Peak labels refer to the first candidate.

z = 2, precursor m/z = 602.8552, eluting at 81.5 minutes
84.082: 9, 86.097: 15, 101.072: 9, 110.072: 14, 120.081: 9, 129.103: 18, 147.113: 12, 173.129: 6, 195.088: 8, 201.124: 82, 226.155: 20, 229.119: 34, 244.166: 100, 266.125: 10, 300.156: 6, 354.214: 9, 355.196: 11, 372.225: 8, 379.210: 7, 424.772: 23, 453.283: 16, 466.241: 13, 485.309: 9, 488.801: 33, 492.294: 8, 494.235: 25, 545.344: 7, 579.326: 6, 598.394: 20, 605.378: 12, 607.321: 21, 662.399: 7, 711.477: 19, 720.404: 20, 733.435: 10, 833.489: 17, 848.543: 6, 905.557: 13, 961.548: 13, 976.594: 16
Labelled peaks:
86.10	immonium L/I
101.07	a1
120.08	immonium F
354.21	b3-H2O
355.20	b3-NH3
372.23	b3
379.21	y3
485.31	b4
494.24	y4
598.39	b5
607.32	y5
711.48	b6
720.40	y6
833.49	y7
Putative peptide: QK[+14.0157]TLLLDFGR (almost certain, 99%)
Monoisotopic mass: 1203.6976 Da | Error: -1.4 ppm | Explained intensity: 28% | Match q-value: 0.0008 | Organism: Ectocarpus siliculosus | Residues the ladder does not order: Q1-T3, F8-R10

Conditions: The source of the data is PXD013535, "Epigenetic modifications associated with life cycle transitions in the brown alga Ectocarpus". Sample from Ectocarpus siliculosus. Conditions of this sample: strain: Ec32; material: histones from isolated nuclei; extract: acid-extracted histones, SDS-PAGE gel band, protease digest. Peptides were generated by digestion with trypsin. The instrument in this experiment was Q Exactive HF-X; ions were fragmented by HCD.